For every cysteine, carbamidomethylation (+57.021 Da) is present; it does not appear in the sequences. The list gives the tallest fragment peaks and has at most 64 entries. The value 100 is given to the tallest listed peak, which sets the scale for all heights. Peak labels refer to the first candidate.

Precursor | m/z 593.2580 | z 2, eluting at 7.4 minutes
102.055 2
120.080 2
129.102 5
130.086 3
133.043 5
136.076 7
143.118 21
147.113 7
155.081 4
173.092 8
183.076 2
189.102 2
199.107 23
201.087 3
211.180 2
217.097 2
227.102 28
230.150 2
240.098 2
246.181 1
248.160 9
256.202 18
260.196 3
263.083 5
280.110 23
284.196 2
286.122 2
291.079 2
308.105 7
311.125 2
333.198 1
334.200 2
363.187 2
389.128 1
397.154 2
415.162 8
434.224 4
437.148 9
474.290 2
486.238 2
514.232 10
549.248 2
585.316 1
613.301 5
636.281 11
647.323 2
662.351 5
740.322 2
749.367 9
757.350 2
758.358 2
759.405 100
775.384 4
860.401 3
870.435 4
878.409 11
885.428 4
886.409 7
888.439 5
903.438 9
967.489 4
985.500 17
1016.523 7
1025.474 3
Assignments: 147.11: y1; 248.16: y2; 363.19: y3; 434.22: y4; 549.25: y5; 636.28: y6; 749.37: y7; 878.41: y8; 1025.47: y9; 308.11: b2; 437.15: b3; 129.10: y1-H2O; 130.09: y1-NH3; 230.15: y2-H2O; 860.40: y8-H2O; 133.04: a1; 280.11: a2; 389.13: internal SDAD; 102.06: imm E; 120.08: imm F
Putative peptide: CFEISDADTK
Confidence in the match: 0.99
Next best: nothing close
Elemental formula: C49H76N12O20S | Monoisotopic mass: 1184.5020 Da | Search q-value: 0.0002 | Neutral mass: 1184.501 Da | Residues the ladder does not order: none

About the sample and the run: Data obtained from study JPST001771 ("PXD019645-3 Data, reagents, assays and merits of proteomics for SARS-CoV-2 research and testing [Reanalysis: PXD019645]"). Sample details: material: cells. Cleaved with trypsin. Instrument used: Orbitrap Fusion Lumos.